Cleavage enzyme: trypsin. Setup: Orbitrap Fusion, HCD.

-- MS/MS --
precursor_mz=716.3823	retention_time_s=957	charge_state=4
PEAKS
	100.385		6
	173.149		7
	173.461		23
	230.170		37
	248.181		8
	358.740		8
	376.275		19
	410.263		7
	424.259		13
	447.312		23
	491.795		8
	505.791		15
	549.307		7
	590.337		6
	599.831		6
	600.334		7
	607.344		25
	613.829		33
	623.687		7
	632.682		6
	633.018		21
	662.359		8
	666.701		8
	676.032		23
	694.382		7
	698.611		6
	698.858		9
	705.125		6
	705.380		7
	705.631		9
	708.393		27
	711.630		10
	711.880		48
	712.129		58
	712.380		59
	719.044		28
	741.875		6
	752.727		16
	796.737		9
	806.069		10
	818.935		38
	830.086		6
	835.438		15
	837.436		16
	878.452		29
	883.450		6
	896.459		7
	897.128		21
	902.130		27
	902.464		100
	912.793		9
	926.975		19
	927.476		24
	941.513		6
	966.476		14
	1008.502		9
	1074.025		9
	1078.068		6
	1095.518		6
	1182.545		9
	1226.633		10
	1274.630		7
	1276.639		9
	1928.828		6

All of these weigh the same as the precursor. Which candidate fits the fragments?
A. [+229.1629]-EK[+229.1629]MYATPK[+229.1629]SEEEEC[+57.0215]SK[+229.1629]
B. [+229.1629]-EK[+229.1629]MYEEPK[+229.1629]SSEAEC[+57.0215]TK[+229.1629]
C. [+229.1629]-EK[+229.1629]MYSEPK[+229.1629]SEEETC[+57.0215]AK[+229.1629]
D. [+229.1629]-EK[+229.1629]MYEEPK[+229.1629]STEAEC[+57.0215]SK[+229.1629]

(C)
Matched b and y fragment ions: 8 for A, 12 for B, 26 for C and 8 for D.

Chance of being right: 0.99
Peak labels:
376.275 y1
447.312 y2
607.344 y3
708.393 y4
837.436 y5
966.476 y6
1095.518 y7
1182.545 y8
818.935 y10++
883.450 y11++
926.975 y12++
1008.502 y13++
1074.025 y14++
835.438 y15+++
358.740 b2++
424.259 b3++
505.791 b4++
549.307 b5++
613.829 b6++
662.359 b7++
633.018 b10+++
676.032 b11+++
1078.068 b12++
719.044 b12+++
752.727 b13+++
806.069 b14+++
711.880 p-H2O++++
712.129 p-NH3++++
230.170 whole tag
712.380 p-NH3++++ isotope
927.476 y12++ isotope